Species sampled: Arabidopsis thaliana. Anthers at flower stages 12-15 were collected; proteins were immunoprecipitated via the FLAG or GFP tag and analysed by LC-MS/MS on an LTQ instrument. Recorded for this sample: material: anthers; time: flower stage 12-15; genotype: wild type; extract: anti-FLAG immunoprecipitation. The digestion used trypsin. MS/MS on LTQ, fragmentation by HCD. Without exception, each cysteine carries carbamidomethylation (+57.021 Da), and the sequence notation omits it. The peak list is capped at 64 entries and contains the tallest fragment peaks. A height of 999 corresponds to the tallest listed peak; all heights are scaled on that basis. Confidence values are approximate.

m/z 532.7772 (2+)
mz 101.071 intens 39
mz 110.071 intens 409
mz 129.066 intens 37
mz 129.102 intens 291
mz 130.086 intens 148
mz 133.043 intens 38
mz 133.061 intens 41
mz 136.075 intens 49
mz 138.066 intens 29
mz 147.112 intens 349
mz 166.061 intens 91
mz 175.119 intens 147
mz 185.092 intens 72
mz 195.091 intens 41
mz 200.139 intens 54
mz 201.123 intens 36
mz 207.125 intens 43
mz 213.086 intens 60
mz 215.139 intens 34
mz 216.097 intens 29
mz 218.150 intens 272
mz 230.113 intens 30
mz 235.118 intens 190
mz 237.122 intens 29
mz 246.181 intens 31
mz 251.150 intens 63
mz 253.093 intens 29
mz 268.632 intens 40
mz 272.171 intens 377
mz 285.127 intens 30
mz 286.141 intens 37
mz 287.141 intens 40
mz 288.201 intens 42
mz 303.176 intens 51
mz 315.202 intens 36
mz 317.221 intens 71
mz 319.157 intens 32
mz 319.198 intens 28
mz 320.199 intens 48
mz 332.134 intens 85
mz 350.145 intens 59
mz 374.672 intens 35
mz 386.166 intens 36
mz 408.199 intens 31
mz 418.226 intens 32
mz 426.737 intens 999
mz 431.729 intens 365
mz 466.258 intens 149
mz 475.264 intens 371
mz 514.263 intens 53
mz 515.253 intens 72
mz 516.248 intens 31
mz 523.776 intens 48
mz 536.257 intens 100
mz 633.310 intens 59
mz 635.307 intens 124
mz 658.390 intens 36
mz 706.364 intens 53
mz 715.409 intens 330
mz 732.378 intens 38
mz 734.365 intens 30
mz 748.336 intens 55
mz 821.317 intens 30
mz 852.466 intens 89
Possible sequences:
1) DPHGNVQVAK, very high, 99%
Modified residues: none
Formula: C45H73N15O15
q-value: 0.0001
Neutral mass: 1063.540 Da
Stretches of unproven order: N5-Q7
Ions assigned: 101.071 -> immonium Q, 110.071 -> immonium H, 129.102 -> y1-18, 130.086 -> y1-17, 147.112 -> y1, 185.092 -> a2, 200.139 -> y2-18, 201.123 -> y2-17, 207.125 -> internal PH-28, 213.086 -> b2, 218.150 -> y2, 235.118 -> internal PH, 317.221 -> y3, 332.134 -> b3-18, 350.145 -> b3, 374.672 -> b7^2+, 408.199 -> internal HGNV, 418.226 -> y8-17^2+, 426.737 -> y8^2+, 475.264 -> y9^2+, 523.776 -> prec-18^2+, 633.310 -> internal PHGNVQ, 658.390 -> y6, 715.409 -> y7, 748.336 -> b7, 852.466 -> y8